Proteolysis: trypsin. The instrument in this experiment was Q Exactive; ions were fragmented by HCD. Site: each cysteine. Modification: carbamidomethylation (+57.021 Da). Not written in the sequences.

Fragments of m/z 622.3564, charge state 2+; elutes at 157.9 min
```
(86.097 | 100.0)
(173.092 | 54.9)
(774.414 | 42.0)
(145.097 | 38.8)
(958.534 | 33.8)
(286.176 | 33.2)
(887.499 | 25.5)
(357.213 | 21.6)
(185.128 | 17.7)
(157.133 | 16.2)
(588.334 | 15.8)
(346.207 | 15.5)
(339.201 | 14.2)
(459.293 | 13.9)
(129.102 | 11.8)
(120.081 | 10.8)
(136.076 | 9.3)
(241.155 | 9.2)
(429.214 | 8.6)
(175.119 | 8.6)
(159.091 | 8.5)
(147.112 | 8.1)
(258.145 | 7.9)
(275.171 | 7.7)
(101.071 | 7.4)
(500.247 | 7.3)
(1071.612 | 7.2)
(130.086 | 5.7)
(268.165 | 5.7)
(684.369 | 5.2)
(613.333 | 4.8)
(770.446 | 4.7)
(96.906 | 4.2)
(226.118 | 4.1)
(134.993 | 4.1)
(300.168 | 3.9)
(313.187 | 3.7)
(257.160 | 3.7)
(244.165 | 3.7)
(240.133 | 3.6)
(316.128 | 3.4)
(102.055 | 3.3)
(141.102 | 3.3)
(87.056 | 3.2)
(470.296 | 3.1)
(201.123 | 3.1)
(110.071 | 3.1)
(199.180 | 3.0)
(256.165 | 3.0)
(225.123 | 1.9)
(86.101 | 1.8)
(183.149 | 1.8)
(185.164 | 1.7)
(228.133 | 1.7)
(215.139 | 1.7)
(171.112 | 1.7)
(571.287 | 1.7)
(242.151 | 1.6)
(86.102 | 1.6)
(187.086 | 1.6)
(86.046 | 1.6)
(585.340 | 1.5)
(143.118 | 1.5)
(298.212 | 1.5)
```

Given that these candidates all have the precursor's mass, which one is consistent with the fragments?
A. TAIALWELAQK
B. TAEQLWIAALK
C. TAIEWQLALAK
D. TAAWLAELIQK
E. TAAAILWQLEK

Chosen: A (TAIALWELAQK). Matched b and y ions per candidate: 13 for A, 3 for B, 5 for C, 4 for D and 3 for E.

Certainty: almost certain
Peaks accounted for:
imm(L/I)	86.097
imm(Q)	101.071
imm(E)	102.055
y1-H2O	129.102
y1-NH3	130.086
a2	145.097
y1	147.112
int(AI-CO)	157.133
imm(W)	159.091
b2	173.092
int(AI)	185.128
int(AIA)	256.165
y2-H2O	257.160
y2-NH3	258.145
b3-H2O	268.165
y2	275.171
b3	286.176
int(IAL)	298.212
int(LW)	300.168
int(LAQ)	313.187
int(WE)	316.128
b4-H2O	339.201
y3	346.207
b4	357.213
int(LWE)	429.214
y4	459.293
b5	470.296
int(ALWE)	500.247
y5	588.334
y6	774.414
y7	887.499
y8	958.534
y9	1071.612